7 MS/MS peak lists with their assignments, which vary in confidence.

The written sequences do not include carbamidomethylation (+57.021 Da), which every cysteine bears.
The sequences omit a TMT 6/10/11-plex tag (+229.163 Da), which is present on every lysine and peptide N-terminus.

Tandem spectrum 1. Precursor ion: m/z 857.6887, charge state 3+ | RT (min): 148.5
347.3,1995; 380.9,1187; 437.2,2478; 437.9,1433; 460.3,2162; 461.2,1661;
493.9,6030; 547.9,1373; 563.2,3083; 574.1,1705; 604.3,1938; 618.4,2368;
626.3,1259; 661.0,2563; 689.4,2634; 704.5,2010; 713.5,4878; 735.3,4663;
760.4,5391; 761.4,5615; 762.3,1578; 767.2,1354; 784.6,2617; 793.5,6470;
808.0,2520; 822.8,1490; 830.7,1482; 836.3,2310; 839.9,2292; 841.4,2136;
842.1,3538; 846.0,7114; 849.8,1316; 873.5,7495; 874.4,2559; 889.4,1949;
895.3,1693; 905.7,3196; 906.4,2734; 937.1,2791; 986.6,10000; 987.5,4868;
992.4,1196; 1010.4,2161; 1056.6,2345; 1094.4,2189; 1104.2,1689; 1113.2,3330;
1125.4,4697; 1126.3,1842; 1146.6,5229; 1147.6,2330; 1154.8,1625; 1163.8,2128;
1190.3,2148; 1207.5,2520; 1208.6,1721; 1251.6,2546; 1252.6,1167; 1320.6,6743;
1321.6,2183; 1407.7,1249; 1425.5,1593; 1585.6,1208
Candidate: CVAEALLCN[Deamidated]GQDDCGDGSDER - 90%; CVAEALLCNGQ[Deamidated]DDCGDGSDER - 5%
Ions assigned, taking the likeliest candidate:
347.3,1995 = ?; 380.9,1187 = ?; 437.2,2478 = ?; 437.9,1433 = ?; 460.3,2162 = ?; 461.2,1661 = ?;
493.9,6030 = b(7)^2; 547.9,1373 = ?; 563.2,3083 = y(5); 574.1,1705 = ?; 604.3,1938 = ?; 618.4,2368 = y(11)-H2O^2;
626.3,1259 = ?; 661.0,2563 = ?; 689.4,2634 = b(4); 704.5,2010 = ?; 713.5,4878 = y(13)^2; 735.3,4663 = y(7);
760.4,5391 = b(5); 761.4,5615 = ?; 762.3,1578 = ?; 767.2,1354 = ?; 784.6,2617 = ?; 793.5,6470 = y(14)^2;
808.0,2520 = ?; 822.8,1490 = ?; 830.7,1482 = ?; 836.3,2310 = ?; 839.9,2292 = ?; 841.4,2136 = ?;
842.1,3538 = ?; 846.0,7114 = ?; 849.8,1316 = y(15)^2; 873.5,7495 = b(6); 874.4,2559 = b(6) 13C; 889.4,1949 = ?;
895.3,1693 = y(8); 905.7,3196 = ?; 906.4,2734 = y(16)^2; 937.1,2791 = ?; 986.6,10000 = b(7); 987.5,4868 = b(7) 13C;
992.4,1196 = y(9)-H2O; 1010.4,2161 = y(9); 1056.6,2345 = ?; 1094.4,2189 = ?; 1104.2,1689 = ?; 1113.2,3330 = ?;
1125.4,4697 = y(10); 1126.3,1842 = y(10) 13C; 1146.6,5229 = b(8); 1147.6,2330 = b(8) 13C; 1154.8,1625 = ?; 1163.8,2128 = ?;
1190.3,2148 = ?; 1207.5,2520 = ?; 1208.6,1721 = ?; 1251.6,2546 = ?; 1252.6,1167 = ?; 1320.6,6743 = ?;
1321.6,2183 = ?; 1407.7,1249 = ?; 1425.5,1593 = y(13); 1585.6,1208 = y(14)

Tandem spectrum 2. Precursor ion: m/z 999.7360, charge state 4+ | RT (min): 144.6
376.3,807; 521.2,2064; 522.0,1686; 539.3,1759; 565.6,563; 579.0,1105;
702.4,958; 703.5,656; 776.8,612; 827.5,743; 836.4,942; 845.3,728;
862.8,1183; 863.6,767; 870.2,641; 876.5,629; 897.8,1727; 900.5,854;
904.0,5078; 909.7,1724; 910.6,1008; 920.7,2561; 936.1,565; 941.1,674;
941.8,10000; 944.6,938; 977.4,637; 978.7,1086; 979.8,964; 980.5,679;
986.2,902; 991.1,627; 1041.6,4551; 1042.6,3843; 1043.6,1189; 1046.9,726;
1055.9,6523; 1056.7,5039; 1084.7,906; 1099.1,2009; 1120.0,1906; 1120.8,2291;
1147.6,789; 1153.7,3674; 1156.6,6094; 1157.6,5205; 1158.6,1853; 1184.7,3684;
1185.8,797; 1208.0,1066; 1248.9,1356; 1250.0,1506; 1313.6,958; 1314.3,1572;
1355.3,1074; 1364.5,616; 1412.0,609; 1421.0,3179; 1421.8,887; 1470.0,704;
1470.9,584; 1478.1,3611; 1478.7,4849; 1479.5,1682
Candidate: QLNQTTAAAATN[Deamidated]HTADNGVGAEEETLDPNQYYK picked at isotope +1 - 35%; QLN[Deamidated]QTTAAAATNHTADNGVGAEEETLDPNQYYK picked at isotope +1 - 15%; QLNQTTAAAATNHTADN[Deamidated]GVGAEEETLDPNQYYK picked at isotope +1 - 15%; Q[Deamidated]LNQTTAAAATNHTADNGVGAEEETLDPNQYYK picked at isotope +1 - 10%
Ions assigned, taking the likeliest candidate:
376.3,807 = y(1); 521.2,2064 = y(2)-H2O or y(6)^2; 522.0,1686 = ?; 539.3,1759 = y(2); 565.6,563 = ?; 579.0,1105 = y(7)^2;
702.4,958 = y(3); 703.5,656 = ?; 776.8,612 = ?; 827.5,743 = b(14)^2; 836.4,942 = ?; 845.3,728 = ?;
862.8,1183 = ?; 863.6,767 = ?; 870.2,641 = ?; 876.5,629 = ?; 897.8,1727 = ?; 900.5,854 = ?;
904.0,5078 = ?; 909.7,1724 = ?; 910.6,1008 = ?; 920.7,2561 = b(16)^2; 936.1,565 = ?; 941.1,674 = ?;
941.8,10000 = ?; 944.6,938 = y(5); 977.4,637 = b(17)^2; 978.7,1086 = ?; 979.8,964 = ?; 980.5,679 = y(25)^3;
986.2,902 = ?; 991.1,627 = ?; 1041.6,4551 = y(6); 1042.6,3843 = y(6) 13C; 1043.6,1189 = ?; 1046.9,726 = ?;
1055.9,6523 = b(19)^2; 1056.7,5039 = ?; 1084.7,906 = ?; 1099.1,2009 = ?; 1120.0,1906 = b(21)^2; 1120.8,2291 = ?;
1147.6,789 = ?; 1153.7,3674 = ?; 1156.6,6094 = y(7); 1157.6,5205 = y(7) 13C; 1158.6,1853 = ?; 1184.7,3684 = ?;
1185.8,797 = ?; 1208.0,1066 = ?; 1248.9,1356 = b(23)^2; 1250.0,1506 = ?; 1313.6,958 = b(24)^2; 1314.3,1572 = ?;
1355.3,1074 = ?; 1364.5,616 = ?; 1412.0,609 = ?; 1421.0,3179 = ?; 1421.8,887 = ?; 1470.0,704 = y(25)^2;
1470.9,584 = ?; 1478.1,3611 = b(27)^2; 1478.7,4849 = ?; 1479.5,1682 = ?

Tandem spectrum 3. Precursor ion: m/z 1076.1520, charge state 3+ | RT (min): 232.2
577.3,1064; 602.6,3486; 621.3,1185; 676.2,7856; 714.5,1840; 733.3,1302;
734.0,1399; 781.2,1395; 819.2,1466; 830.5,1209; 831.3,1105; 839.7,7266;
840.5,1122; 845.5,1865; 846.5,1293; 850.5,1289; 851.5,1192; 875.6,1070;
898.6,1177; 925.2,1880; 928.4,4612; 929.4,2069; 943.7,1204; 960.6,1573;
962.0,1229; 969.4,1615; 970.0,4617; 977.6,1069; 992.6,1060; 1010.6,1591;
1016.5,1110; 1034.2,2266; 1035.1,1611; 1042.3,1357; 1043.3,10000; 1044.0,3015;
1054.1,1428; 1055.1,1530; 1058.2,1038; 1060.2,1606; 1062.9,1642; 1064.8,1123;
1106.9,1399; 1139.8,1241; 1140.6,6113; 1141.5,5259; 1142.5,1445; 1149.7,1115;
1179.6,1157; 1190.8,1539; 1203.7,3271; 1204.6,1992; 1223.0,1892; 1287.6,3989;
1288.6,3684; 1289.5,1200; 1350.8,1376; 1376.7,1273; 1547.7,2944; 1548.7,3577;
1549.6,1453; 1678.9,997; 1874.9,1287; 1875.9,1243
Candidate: EMMCFPDFPYPDDFPNFMHNSK picked at isotope +2 - 90%; EMMCFPDFPYPDDFPN[Deamidated]FMHNSK picked at isotope +1 - 10%
Ions assigned, taking the likeliest candidate:
577.3,1064 = y(3); 602.6,3486 = y(8)^2; 621.3,1185 = b(3); 676.2,7856 = y(9)^2; 714.5,1840 = y(4); 733.3,1302 = ?;
734.0,1399 = ?; 781.2,1395 = ?; 819.2,1466 = ?; 830.5,1209 = y(12)-H2O^2; 831.3,1105 = ?; 839.7,7266 = y(12)^2;
840.5,1122 = ?; 845.5,1865 = y(5); 846.5,1293 = y(5) 13C; 850.5,1289 = ?; 851.5,1192 = ?; 875.6,1070 = ?;
898.6,1177 = ?; 925.2,1880 = ?; 928.4,4612 = b(5); 929.4,2069 = b(5) 13C; 943.7,1204 = ?; 960.6,1573 = y(14)-H2O^2;
962.0,1229 = ?; 969.4,1615 = y(14)^2; 970.0,4617 = ?; 977.6,1069 = ?; 992.6,1060 = y(6); 1010.6,1591 = ?;
1016.5,1110 = ?; 1034.2,2266 = ?; 1035.1,1611 = ?; 1042.3,1357 = ?; 1043.3,10000 = y(15)^2; 1044.0,3015 = ?;
1054.1,1428 = ?; 1055.1,1530 = ?; 1058.2,1038 = ?; 1060.2,1606 = b(15)^2; 1062.9,1642 = ?; 1064.8,1123 = ?;
1106.9,1399 = ?; 1139.8,1241 = ?; 1140.6,6113 = b(7); 1141.5,5259 = b(7) 13C; 1142.5,1445 = ?; 1149.7,1115 = ?;
1179.6,1157 = ?; 1190.8,1539 = b(17)^2; 1203.7,3271 = y(8); 1204.6,1992 = y(8) 13C; 1223.0,1892 = y(18)^2; 1287.6,3989 = b(8);
1288.6,3684 = b(8) 13C; 1289.5,1200 = ?; 1350.8,1376 = y(9); 1376.7,1273 = ?; 1547.7,2944 = b(10); 1548.7,3577 = ?;
1549.6,1453 = ?; 1678.9,997 = ?; 1874.9,1287 = b(13); 1875.9,1243 = b(13) 13C

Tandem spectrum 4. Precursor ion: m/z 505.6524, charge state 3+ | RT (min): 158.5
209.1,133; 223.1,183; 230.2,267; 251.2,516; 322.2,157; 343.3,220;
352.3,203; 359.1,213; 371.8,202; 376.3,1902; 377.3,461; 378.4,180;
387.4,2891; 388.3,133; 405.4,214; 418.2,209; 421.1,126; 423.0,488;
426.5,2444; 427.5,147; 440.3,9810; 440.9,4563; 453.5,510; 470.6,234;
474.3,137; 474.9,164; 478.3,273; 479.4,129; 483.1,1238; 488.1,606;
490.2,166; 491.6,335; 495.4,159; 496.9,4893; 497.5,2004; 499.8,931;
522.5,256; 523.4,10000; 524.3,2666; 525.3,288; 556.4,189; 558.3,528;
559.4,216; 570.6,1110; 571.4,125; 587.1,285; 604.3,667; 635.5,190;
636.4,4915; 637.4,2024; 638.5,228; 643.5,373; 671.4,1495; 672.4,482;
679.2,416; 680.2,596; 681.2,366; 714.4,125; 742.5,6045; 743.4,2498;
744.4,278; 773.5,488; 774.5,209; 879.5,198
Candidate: LTGGIAHLFK - 99%
Ions assigned:
209.1,133 = ?; 223.1,183 = ?; 230.2,267 = ?; 251.2,516 = ?; 322.2,157 = ?; 343.3,220 = b(1);
352.3,203 = ?; 359.1,213 = ?; 371.8,202 = b(6)^2; 376.3,1902 = y(1); 377.3,461 = y(1) 13C; 378.4,180 = ?;
387.4,2891 = y(4)^2; 388.3,133 = ?; 405.4,214 = ?; 418.2,209 = ?; 421.1,126 = ?; 423.0,488 = y(5)^2;
426.5,2444 = ?; 427.5,147 = ?; 440.3,9810 = b(7)^2; 440.9,4563 = ?; 453.5,510 = ?; 470.6,234 = ?;
474.3,137 = ?; 474.9,164 = ?; 478.3,273 = ?; 479.4,129 = ?; 483.1,1238 = ?; 488.1,606 = ?;
490.2,166 = ?; 491.6,335 = ?; 495.4,159 = ?; 496.9,4893 = b(8)^2; 497.5,2004 = ?; 499.8,931 = prec-H2O^3;
522.5,256 = ?; 523.4,10000 = y(2); 524.3,2666 = y(2) 13C; 525.3,288 = ?; 556.4,189 = ?; 558.3,528 = b(4);
559.4,216 = b(4) 13C; 570.6,1110 = b(9)^2; 571.4,125 = ?; 587.1,285 = y(9)^2; 604.3,667 = ?; 635.5,190 = ?;
636.4,4915 = y(3); 637.4,2024 = y(3) 13C; 638.5,228 = ?; 643.5,373 = ?; 671.4,1495 = b(5); 672.4,482 = b(5) 13C;
679.2,416 = ?; 680.2,596 = ?; 681.2,366 = ?; 714.4,125 = ?; 742.5,6045 = b(6); 743.4,2498 = b(6) 13C;
744.4,278 = ?; 773.5,488 = y(4); 774.5,209 = y(4) 13C; 879.5,198 = b(7)

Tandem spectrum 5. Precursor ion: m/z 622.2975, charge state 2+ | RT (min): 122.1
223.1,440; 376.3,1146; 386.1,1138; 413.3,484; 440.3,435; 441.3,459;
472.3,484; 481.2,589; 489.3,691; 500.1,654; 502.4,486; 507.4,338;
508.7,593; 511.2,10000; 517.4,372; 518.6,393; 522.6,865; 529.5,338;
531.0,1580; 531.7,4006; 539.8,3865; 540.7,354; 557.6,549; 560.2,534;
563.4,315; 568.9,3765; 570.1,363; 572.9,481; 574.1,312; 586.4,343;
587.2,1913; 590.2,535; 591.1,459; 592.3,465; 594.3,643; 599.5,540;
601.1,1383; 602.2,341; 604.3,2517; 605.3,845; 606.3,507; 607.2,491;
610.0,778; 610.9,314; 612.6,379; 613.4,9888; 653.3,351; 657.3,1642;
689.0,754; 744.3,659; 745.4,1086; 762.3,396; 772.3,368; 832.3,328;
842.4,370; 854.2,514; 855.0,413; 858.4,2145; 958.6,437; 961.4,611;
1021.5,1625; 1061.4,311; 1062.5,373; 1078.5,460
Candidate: GNAGQSNYGF - 99%
Ions assigned:
223.1,440 = y(2); 376.3,1146 = ?; 386.1,1138 = y(3); 413.3,484 = ?; 440.3,435 = ?; 441.3,459 = ?;
472.3,484 = b(3); 481.2,589 = ?; 489.3,691 = ?; 500.1,654 = y(4); 502.4,486 = ?; 507.4,338 = ?;
508.7,593 = ?; 511.2,10000 = b(4)-H2O; 517.4,372 = ?; 518.6,393 = ?; 522.6,865 = ?; 529.5,338 = ?;
531.0,1580 = ?; 531.7,4006 = ?; 539.8,3865 = ?; 540.7,354 = ?; 557.6,549 = ?; 560.2,534 = ?;
563.4,315 = ?; 568.9,3765 = ?; 570.1,363 = ?; 572.9,481 = ?; 574.1,312 = ?; 586.4,343 = ?;
587.2,1913 = y(5); 590.2,535 = ?; 591.1,459 = ?; 592.3,465 = ?; 594.3,643 = ?; 599.5,540 = ?;
601.1,1383 = ?; 602.2,341 = ?; 604.3,2517 = ?; 605.3,845 = ?; 606.3,507 = ?; 607.2,491 = ?;
610.0,778 = ?; 610.9,314 = ?; 612.6,379 = ?; 613.4,9888 = prec-H2O^2; 653.3,351 = ?; 657.3,1642 = b(5);
689.0,754 = ?; 744.3,659 = b(6); 745.4,1086 = ?; 762.3,396 = ?; 772.3,368 = y(7); 832.3,328 = ?;
842.4,370 = ?; 854.2,514 = ?; 855.0,413 = ?; 858.4,2145 = b(7); 958.6,437 = ?; 961.4,611 = ?;
1021.5,1625 = b(8); 1061.4,311 = b(9)-NH3; 1062.5,373 = ?; 1078.5,460 = b(9)

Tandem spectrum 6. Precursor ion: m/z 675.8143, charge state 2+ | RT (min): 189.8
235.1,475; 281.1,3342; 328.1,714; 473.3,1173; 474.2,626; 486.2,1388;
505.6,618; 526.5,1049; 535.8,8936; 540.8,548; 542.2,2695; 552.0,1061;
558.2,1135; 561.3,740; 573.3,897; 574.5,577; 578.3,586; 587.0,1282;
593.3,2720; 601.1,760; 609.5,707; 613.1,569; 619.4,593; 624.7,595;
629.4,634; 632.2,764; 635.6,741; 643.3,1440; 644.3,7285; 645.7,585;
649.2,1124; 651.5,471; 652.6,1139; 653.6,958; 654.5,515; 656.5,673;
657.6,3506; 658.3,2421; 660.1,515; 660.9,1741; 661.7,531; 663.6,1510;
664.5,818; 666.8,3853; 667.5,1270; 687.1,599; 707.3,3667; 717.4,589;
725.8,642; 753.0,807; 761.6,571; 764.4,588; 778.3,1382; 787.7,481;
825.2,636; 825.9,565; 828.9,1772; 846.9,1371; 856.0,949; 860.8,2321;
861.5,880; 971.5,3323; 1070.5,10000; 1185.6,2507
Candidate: DLDAPDDVDF - 99%
Ions assigned:
235.1,475 = ?; 281.1,3342 = y(2); 328.1,714 = ?; 473.3,1173 = ?; 474.2,626 = ?; 486.2,1388 = ?;
505.6,618 = ?; 526.5,1049 = ?; 535.8,8936 = ?; 540.8,548 = ?; 542.2,2695 = ?; 552.0,1061 = ?;
558.2,1135 = ?; 561.3,740 = ?; 573.3,897 = b(3); 574.5,577 = ?; 578.3,586 = ?; 587.0,1282 = ?;
593.3,2720 = ?; 601.1,760 = ?; 609.5,707 = ?; 613.1,569 = ?; 619.4,593 = ?; 624.7,595 = ?;
629.4,634 = ?; 632.2,764 = ?; 635.6,741 = ?; 643.3,1440 = ?; 644.3,7285 = b(4); 645.7,585 = ?;
649.2,1124 = ?; 651.5,471 = ?; 652.6,1139 = ?; 653.6,958 = ?; 654.5,515 = ?; 656.5,673 = ?;
657.6,3506 = ?; 658.3,2421 = ?; 660.1,515 = ?; 660.9,1741 = ?; 661.7,531 = ?; 663.6,1510 = ?;
664.5,818 = ?; 666.8,3853 = prec-H2O^2; 667.5,1270 = ?; 687.1,599 = ?; 707.3,3667 = y(6); 717.4,589 = ?;
725.8,642 = ?; 753.0,807 = ?; 761.6,571 = ?; 764.4,588 = ?; 778.3,1382 = y(7); 787.7,481 = ?;
825.2,636 = ?; 825.9,565 = ?; 828.9,1772 = ?; 846.9,1371 = ?; 856.0,949 = ?; 860.8,2321 = ?;
861.5,880 = ?; 971.5,3323 = b(7); 1070.5,10000 = b(8); 1185.6,2507 = b(9)

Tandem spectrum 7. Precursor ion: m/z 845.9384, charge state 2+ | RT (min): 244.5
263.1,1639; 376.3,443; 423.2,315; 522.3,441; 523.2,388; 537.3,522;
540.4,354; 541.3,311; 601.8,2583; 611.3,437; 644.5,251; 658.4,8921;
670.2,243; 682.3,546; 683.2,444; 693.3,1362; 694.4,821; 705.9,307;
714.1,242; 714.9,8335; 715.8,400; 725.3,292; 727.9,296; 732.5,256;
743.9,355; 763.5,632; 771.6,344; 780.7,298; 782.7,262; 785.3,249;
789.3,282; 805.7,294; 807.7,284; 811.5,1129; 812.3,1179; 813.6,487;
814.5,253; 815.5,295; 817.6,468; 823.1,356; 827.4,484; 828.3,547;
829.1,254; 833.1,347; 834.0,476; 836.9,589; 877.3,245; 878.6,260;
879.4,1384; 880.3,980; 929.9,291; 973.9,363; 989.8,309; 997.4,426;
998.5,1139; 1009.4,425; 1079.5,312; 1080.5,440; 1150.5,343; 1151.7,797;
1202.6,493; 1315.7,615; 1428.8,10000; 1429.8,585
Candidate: EAGADTEVAELLPF - 60%
Ions assigned:
263.1,1639 = y(2); 376.3,443 = y(3); 423.2,315 = ?; 522.3,441 = ?; 523.2,388 = ?; 537.3,522 = ?;
540.4,354 = b(4)-H2O; 541.3,311 = ?; 601.8,2583 = ?; 611.3,437 = ?; 644.5,251 = ?; 658.4,8921 = ?;
670.2,243 = ?; 682.3,546 = ?; 683.2,444 = ?; 693.3,1362 = ?; 694.4,821 = ?; 705.9,307 = ?;
714.1,242 = ?; 714.9,8335 = ?; 715.8,400 = ?; 725.3,292 = ?; 727.9,296 = ?; 732.5,256 = ?;
743.9,355 = ?; 763.5,632 = ?; 771.6,344 = ?; 780.7,298 = ?; 782.7,262 = ?; 785.3,249 = ?;
789.3,282 = ?; 805.7,294 = ?; 807.7,284 = ?; 811.5,1129 = ?; 812.3,1179 = ?; 813.6,487 = ?;
814.5,253 = ?; 815.5,295 = ?; 817.6,468 = ?; 823.1,356 = ?; 827.4,484 = ?; 828.3,547 = ?;
829.1,254 = ?; 833.1,347 = ?; 834.0,476 = ?; 836.9,589 = ?; 877.3,245 = ?; 878.6,260 = ?;
879.4,1384 = ?; 880.3,980 = ?; 929.9,291 = ?; 973.9,363 = ?; 989.8,309 = ?; 997.4,426 = ?;
998.5,1139 = ?; 1009.4,425 = ?; 1079.5,312 = ?; 1080.5,440 = ?; 1150.5,343 = ?; 1151.7,797 = ?;
1202.6,493 = b(10); 1315.7,615 = b(11); 1428.8,10000 = b(12); 1429.8,585 = b(12) 13C

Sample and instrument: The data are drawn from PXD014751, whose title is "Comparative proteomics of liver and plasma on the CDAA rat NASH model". The analysed material came from Rattus norvegicus. Rats were fed a choline-deficient L-amino acid-defined (CDAA) diet with cholesterol to induce NASH or a choline-supplemented (CSAA) control diet, and liver and plasma were profiled by TMT proteomics at 12 weeks to find fibrosis-predictive plasma biomarkers. Healthy and diseased animals were distributed equally across TMT plexes, and the results were integrated with liver RNA-Seq and histology. Conditions of this sample: strain: Han Wistar (RjHan:WI); time: 12 weeks on diet; diet: CDAA and CSAA animals mixed in one TMT plex. Cleavage enzyme: trypsin. Fragment spectra were generated by CID and measured on Orbitrap Fusion Lumos. MS2 resolution: low (0.5 m/z tolerance).